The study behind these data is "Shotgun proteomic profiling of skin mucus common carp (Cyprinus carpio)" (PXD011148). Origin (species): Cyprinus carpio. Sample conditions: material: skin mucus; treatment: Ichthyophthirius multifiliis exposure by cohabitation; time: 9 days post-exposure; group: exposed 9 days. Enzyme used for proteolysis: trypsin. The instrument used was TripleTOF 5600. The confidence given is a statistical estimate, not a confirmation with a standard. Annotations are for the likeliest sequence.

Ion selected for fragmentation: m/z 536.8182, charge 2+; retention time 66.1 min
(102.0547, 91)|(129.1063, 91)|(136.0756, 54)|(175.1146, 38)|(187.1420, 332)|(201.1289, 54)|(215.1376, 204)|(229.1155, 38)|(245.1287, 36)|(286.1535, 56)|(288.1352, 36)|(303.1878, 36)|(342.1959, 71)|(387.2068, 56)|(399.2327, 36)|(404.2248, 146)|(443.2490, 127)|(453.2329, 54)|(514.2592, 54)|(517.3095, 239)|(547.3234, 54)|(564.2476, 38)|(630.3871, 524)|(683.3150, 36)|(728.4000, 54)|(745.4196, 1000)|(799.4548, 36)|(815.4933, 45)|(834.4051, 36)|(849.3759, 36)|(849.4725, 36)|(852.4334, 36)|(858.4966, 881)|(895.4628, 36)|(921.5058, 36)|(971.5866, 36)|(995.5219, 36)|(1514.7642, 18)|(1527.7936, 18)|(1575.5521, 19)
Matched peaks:
- 404.22: y3
- 517.31: y4
- 630.39: y5
- 745.42: y6
- 858.50: y7
- 971.59: y8
- 215.14: b2
- 443.25: b4
- 286.15: y2-NH3
- 728.40: y6-NH3
- 187.14: a2
- 229.12: int(ID)
Peptide candidates:
  TLIDILTQR, 99%
Modified residues: none; Bonds covered: 6 of 8; Stretches of unproven order: T7-R9